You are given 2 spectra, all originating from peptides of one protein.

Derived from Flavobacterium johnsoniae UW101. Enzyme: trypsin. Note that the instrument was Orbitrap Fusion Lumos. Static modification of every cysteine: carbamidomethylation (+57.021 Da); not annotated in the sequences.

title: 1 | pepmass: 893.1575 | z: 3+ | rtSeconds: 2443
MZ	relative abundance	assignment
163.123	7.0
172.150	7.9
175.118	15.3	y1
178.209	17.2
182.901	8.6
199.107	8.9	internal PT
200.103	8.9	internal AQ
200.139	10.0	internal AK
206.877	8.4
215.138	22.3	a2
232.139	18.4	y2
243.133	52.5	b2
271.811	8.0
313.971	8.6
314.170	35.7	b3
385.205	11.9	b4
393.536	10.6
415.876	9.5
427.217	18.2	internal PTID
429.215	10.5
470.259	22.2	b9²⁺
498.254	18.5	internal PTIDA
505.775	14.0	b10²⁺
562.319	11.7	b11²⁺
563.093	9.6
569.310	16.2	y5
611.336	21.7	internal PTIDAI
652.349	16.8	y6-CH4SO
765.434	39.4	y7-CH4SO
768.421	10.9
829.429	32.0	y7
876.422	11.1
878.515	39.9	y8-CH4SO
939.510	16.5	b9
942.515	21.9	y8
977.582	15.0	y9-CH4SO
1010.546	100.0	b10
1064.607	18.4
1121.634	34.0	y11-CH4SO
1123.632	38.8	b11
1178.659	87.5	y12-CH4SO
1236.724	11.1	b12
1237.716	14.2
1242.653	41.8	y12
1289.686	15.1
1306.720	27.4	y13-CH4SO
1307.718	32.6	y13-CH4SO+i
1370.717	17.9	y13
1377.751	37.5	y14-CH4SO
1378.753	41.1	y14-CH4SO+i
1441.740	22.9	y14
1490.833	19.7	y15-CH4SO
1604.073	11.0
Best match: IEAAKPTIDAILAQGGSVILM(ox)SHLGR, confident

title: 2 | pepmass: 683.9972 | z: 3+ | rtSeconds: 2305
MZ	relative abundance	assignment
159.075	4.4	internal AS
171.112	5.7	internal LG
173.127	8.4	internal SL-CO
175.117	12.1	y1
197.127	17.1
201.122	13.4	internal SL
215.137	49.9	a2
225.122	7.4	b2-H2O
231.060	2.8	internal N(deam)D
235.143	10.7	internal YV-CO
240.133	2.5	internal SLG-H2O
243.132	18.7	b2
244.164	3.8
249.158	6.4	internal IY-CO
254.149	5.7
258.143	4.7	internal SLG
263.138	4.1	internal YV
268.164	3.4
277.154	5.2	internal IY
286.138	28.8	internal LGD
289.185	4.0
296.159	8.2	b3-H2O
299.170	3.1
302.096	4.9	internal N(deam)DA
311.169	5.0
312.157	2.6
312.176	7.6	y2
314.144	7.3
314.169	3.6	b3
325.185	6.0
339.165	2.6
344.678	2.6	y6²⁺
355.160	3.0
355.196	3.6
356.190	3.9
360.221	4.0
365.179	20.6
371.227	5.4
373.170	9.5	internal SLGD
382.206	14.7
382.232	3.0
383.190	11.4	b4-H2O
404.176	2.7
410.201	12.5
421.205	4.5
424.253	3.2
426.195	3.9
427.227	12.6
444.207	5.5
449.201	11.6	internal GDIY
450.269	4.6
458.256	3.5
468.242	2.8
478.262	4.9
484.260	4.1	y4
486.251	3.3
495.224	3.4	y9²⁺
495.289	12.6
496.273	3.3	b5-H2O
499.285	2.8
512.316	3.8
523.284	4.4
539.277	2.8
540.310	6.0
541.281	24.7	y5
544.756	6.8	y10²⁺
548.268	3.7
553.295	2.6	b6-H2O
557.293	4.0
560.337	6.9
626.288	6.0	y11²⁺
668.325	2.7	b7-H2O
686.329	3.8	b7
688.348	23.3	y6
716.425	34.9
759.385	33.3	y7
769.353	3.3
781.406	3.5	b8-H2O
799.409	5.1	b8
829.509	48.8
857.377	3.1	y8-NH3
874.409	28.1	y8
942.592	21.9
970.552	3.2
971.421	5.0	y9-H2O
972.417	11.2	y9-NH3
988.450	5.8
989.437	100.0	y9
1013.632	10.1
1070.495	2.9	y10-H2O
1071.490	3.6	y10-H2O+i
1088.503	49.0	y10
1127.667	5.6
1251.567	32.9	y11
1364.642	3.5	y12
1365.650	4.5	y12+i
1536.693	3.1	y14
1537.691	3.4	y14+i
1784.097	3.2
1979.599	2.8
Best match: ELASLGDIYVN(deam)DAFGTAHR, confident

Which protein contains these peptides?
Phosphoglycerate kinase (pgk, A1E5U7).

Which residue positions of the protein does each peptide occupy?
IEAAKPTIDAILAQGGSVILMSHLGR (36-61), ELASLGDIYVNDAFGTAHR (131-149).

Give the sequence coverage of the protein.
Coverage by residue: 45 of 395 (11%).